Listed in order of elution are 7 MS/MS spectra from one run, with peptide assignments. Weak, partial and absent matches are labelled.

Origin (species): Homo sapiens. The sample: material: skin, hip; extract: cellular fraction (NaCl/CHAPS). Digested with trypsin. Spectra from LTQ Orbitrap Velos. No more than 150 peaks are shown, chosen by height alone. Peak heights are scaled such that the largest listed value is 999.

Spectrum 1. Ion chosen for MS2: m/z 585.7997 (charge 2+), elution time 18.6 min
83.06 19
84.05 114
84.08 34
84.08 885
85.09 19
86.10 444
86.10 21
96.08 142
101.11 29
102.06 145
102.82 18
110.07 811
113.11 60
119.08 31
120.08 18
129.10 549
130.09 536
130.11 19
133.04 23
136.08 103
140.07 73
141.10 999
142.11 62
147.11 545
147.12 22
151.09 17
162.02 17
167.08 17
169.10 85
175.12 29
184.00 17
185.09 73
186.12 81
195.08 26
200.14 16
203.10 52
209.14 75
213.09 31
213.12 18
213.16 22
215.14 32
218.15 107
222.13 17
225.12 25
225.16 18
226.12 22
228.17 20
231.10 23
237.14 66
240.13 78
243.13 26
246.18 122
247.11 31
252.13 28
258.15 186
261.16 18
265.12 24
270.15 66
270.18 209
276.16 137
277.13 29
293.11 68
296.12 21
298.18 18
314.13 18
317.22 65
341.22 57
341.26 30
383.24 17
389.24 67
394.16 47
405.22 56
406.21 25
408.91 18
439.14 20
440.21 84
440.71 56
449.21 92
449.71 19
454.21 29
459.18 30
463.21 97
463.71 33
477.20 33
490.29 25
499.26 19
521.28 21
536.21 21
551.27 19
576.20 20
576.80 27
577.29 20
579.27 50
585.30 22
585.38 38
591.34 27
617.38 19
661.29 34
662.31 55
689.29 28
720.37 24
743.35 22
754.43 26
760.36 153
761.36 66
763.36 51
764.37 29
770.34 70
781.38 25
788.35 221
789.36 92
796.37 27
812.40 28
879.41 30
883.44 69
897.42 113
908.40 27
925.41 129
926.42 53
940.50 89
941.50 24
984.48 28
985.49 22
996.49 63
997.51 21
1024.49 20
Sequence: ETGEHLVHVK plus a sodium ion in place of a proton (+21.982 Da), site not determined
P(correct): 0.90
Competing matches: nothing close
Peaks accounted for: 84.05 (E-H2O immonium), 84.08 (K-NH3 immonium), 85.09 (K-NH3 immonium 13C), 86.10 (L/I immonium), 101.11 (K immonium), 102.06 (a1), 110.07 (H immonium), 129.10 (y1-H2O), 130.09 (y1-NH3), 130.11 (y1-H2O 13C), 147.11 (y1), 203.10 (a2), 213.09 (b2-H2O), 228.17 (y2-H2O), 231.10 (b2), 246.18 (y2), 383.24 (y3), 439.14 (b4), 454.21 (b8-H2O^2), 463.21 (b8^2), 463.71 (b8^2 13C), 521.28 (y9^2), 576.20 (b5), 576.80 (p-H2O^2), 661.29 (a6), 689.29 (b6), 760.36 (a7), 761.36 (a7 13C), 770.34 (b7-H2O), 788.35 (b7), 789.36 (b7 13C), 897.42 (a8), 925.41 (b8), 926.42 (b8 13C), 940.50 (y8), 941.50 (y8 13C), 996.49 (a9), 1024.49 (b9)

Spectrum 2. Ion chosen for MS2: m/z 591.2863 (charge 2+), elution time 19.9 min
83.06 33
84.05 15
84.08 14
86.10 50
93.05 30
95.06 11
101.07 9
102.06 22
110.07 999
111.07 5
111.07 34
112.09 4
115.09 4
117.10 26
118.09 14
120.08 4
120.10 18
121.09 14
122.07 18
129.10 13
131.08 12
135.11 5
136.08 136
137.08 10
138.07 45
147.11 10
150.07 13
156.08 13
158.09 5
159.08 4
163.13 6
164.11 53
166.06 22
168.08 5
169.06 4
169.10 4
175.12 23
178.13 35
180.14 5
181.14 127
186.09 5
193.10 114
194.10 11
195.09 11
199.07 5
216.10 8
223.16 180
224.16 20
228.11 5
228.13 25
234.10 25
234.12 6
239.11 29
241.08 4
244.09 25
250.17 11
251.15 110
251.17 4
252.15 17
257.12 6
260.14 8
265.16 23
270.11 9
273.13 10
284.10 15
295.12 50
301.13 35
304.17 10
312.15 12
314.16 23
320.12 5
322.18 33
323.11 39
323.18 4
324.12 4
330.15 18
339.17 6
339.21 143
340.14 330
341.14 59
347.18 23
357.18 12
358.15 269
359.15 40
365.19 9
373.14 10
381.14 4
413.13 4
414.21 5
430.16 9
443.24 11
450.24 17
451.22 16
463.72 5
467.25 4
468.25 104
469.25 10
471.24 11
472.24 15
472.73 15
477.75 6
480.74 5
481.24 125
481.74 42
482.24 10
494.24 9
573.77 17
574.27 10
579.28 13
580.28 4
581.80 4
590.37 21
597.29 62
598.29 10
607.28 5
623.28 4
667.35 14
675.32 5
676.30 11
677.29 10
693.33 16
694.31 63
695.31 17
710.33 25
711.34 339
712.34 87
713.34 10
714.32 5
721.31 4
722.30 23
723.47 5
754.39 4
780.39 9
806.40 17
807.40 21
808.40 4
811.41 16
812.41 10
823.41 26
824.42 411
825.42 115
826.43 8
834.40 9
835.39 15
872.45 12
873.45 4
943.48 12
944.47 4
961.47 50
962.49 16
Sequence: GYHLNEEGTR[Label:13C(6)]
P(correct): 0.99
Competing matches: nothing close
Elemental formula: C43[13C]6H74N16O18
Calculated mass: 1180.5568 Da
Bond coverage: 7 of 9
Peaks accounted for: 84.05 (E-H2O immonium), 86.10 (L/I immonium), 102.06 (E immonium), 110.07 (H immonium), 111.07 (H immonium 13C), 131.08 (int GT-CO), 136.08 (Y immonium), 137.08 (Y immonium 13C), 159.08 (int GT), 163.13 (y1-H2O), 164.11 (y1-NH3), 181.14 (y1), 193.10 (a2), 194.10 (a2 13C), 216.10 (int NE-CO), 223.16 (int HL-CO), 224.16 (int HL-CO 13C), 228.13 (int LN), 244.09 (int NE), 251.15 (int HL), 252.15 (int HL 13C), 265.16 (y2-NH3), 273.13 (int YH-CO), 301.13 (int YH), 322.18 (y3-NH3), 323.18 (y3-NH3 13C), 330.15 (a3), 339.17 (int LNE-H2O), 339.21 (y3), 340.14 (b3-H2O), 341.14 (b3-H2O 13C), 357.18 (int LNE), 358.15 (b3), 359.15 (b3 13C), 365.19 (int HLN), 373.14 (int NEE), 414.21 (int YHL), 430.16 (int NEEG), 443.24 (a4), 450.24 (y4-H2O), 451.22 (y4-NH3), 468.25 (y4), 469.25 (y4 13C), 471.24 (b4), 472.24 (y8-H2O^2), 472.73 (y8-NH3^2), 481.24 (y8^2), 481.74 (y8^2 13C), 482.24 (y8^2 13C2), 494.24 (int HLNE), 579.28 (y5-H2O), 597.29 (y5), 598.29 (y5 13C), 693.33 (y6-H2O), 694.31 (y6-NH3), 711.34 (y6), 712.34 (y6 13C), 713.34 (y6 13C2), 714.32 (b6), 824.42 (y7), 825.42 (y7 13C), 961.47 (y8)

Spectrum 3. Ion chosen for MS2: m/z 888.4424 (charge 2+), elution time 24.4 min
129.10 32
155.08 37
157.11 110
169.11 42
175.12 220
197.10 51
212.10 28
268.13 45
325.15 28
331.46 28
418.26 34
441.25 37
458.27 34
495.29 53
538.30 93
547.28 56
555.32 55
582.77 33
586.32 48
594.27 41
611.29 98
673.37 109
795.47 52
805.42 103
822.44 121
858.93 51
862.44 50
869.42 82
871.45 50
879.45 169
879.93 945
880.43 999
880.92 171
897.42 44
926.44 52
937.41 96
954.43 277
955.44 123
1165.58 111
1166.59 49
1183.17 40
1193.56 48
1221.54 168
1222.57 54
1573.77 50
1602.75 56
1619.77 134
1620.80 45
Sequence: RGPNGEAGSAGPP[Oxidation]GPP[Oxidation]GLR
P(correct): 0.35
Competing matches: nothing close
Peaks accounted for: 155.08 (int GP), 157.11 (y1-H2O), 175.12 (y1), 197.10 (b2-NH3), 268.13 (int GPP[Oxidation]), 325.15 (int GPP[Oxidation]G), 441.25 (y4-NH3), 458.27 (y4), 538.30 (y5-NH3), 555.32 (y5), 582.77 (b13^2), 594.27 (b6-NH3), 611.29 (b6), 805.42 (y8-NH3), 822.44 (y8), 862.44 (y9-NH3), 869.42 (a10), 879.45 (p-H2O^2), 879.93 (p-NH3^2), 880.43 (p-NH3^2 13C), 880.92 (p-NH3^2 13C2), 897.42 (b10), 926.44 (a11), 937.41 (b11-NH3), 954.43 (b11), 955.44 (b11 13C), 1165.58 (y13), 1166.59 (y13 13C), 1193.56 (a14), 1221.54 (b14), 1602.75 (y18-NH3), 1619.77 (y18)

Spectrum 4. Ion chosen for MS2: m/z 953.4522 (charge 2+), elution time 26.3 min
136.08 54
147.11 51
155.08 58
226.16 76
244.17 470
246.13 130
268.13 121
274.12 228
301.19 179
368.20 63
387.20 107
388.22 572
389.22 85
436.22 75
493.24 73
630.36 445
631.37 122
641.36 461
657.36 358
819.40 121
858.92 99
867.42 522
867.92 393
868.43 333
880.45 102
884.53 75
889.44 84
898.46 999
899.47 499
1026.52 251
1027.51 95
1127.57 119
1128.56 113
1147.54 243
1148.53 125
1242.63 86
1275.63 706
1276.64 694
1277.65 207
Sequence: DGPP[Oxidation]GPAGNTGAPGSP[Oxidation]GVSGPK
P(correct): 0.15
Competing matches: DGPP[Oxidation]GPAGNTGAP[Oxidation]GSPGVSGPK, probability 0.15
Same sequence; the site is what is uncertain.
Peaks accounted for (first sequence): 147.11 (y1), 155.08 (int GP), 226.16 (y2-H2O), 244.17 (y2), 268.13 (int GPP[Oxidation]), 301.19 (y3), 388.22 (y4), 389.22 (y4 13C), 436.22 (int PP[Oxidation]GPA), 493.24 (int PP[Oxidation]GPAG), 657.36 (y7), 858.92 (y20-NH3^2), 867.42 (y20^2), 867.92 (y20^2 13C), 880.45 (y10-H2O), 898.46 (y10), 899.47 (y10 13C), 1026.52 (y12), 1127.57 (y13)

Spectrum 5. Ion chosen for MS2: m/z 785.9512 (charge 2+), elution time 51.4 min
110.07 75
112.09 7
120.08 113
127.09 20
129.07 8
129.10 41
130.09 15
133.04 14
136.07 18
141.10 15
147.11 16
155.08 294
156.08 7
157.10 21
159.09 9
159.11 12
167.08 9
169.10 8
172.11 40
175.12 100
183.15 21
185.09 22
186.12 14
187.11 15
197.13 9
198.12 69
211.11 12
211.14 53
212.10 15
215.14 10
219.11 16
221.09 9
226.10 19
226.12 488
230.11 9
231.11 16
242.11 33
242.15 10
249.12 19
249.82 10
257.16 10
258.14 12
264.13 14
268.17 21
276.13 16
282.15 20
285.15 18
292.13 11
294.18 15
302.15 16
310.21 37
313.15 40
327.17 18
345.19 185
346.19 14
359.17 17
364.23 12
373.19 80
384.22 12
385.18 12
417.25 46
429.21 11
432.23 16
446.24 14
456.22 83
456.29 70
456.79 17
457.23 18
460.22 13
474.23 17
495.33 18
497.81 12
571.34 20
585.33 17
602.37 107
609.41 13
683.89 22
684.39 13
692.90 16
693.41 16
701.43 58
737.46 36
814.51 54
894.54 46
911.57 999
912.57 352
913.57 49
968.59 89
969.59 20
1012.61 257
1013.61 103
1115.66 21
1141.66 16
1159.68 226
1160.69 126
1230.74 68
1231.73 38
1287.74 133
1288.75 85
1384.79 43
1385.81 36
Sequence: VSPGAFTPLVK[Carbamidomethyl]LER
P(correct): 0.75
Competing matches: nothing close
Peaks accounted for: 112.09 (R-NH3 immonium), 120.08 (F immonium), 127.09 (int PG-CO), 129.07 (int GA), 155.08 (int PG), 156.08 (int PG 13C), 157.10 (int SP-CO), 159.11 (a2), 167.08 (int SP-H2O), 169.10 (b2-H2O), 175.12 (y1), 183.15 (int PL-CO), 185.09 (int SP), 187.11 (b2), 211.14 (int PL), 219.11 (int AF), 226.12 (int PGA), 231.11 (int FT-H2O), 242.11 (int SPG), 249.12 (int FT), 276.13 (int GAF), 310.21 (int PLV), 313.15 (int SPGA), 373.19 (int PGAF), 417.25 (y3), 456.29 (y7^2), 456.79 (y7^2 13C), 474.23 (int PGAFT), 495.33 (int PLVK[Carbamidomethyl]), 497.81 (y8-H2O^2), 571.34 (y9-H2O^2), 585.33 (y4-NH3), 602.37 (y4), 683.89 (y12-H2O^2), 684.39 (y12-H2O^2 13C), 692.90 (y12^2), 693.41 (y12^2 13C), 701.43 (y5), 737.46 (int PLVK[Carbamidomethyl]LE), 814.51 (y6), 894.54 (y7-NH3), 911.57 (y7), 912.57 (y7 13C), 913.57 (y7 13C2), 1012.61 (y8), 1013.61 (y8 13C), 1159.68 (y9), 1160.69 (y9 13C), 1287.74 (y11), 1288.75 (y11 13C), 1384.79 (y12)

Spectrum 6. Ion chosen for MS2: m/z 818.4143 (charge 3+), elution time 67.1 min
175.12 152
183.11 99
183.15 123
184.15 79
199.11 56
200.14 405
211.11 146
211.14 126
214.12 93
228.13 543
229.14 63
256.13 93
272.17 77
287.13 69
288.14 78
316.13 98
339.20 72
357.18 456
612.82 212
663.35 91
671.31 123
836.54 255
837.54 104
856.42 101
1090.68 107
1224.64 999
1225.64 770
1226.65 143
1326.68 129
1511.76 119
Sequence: NLEWIAGGTWTPSALK[Carbamidomethyl]FAYDR
P(correct): 0.40
Competing matches: nothing close
Peaks accounted for: 175.12 (y1), 199.11 (int TP), 200.14 (a2), 211.11 (b2-NH3), 228.13 (b2), 229.14 (b2 13C), 256.13 (int PSA), 287.13 (int AGGT), 288.14 (int TW), 316.13 (int EW), 357.18 (b3), 612.82 (y10^2), 663.35 (y11^2), 671.31 (y5), 856.42 (y6), 1224.64 (y10), 1225.64 (y10 13C), 1226.65 (y10 13C2), 1511.76 (y12)

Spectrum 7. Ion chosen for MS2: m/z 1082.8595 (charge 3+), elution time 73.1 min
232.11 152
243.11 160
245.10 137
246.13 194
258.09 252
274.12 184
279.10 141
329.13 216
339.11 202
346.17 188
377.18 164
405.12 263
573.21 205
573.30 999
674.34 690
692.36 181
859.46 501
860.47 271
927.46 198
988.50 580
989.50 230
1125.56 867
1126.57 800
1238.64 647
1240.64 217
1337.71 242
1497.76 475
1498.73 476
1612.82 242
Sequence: MP[Oxidation]C[Carbamidomethyl]AEDYLSVVLNQLC[Carbamidomethyl]VLHEK[Carbamidomethyl]TPVSDR
P(correct): 0.25
Competing matches: M[Oxidation]PC[Carbamidomethyl]AEDYLSVVLNQLC[Carbamidomethyl]VLHEK[Carbamidomethyl]TPVSDR, probability 0.15
Same sequence; the site is what is uncertain.
Peaks accounted for (first sequence): 243.11 (int NQ), 245.10 (b2), 246.13 (int LC[Carbamidomethyl]-CO), 274.12 (int LC[Carbamidomethyl]), 279.10 (int DY), 377.18 (y3), 405.12 (b3), 573.30 (y5), 674.34 (y6), 859.46 (y7), 860.47 (y7 13C), 988.50 (y8), 989.50 (y8 13C), 1125.56 (y9), 1126.57 (y9 13C), 1238.64 (y10), 1337.71 (y11), 1497.76 (y12)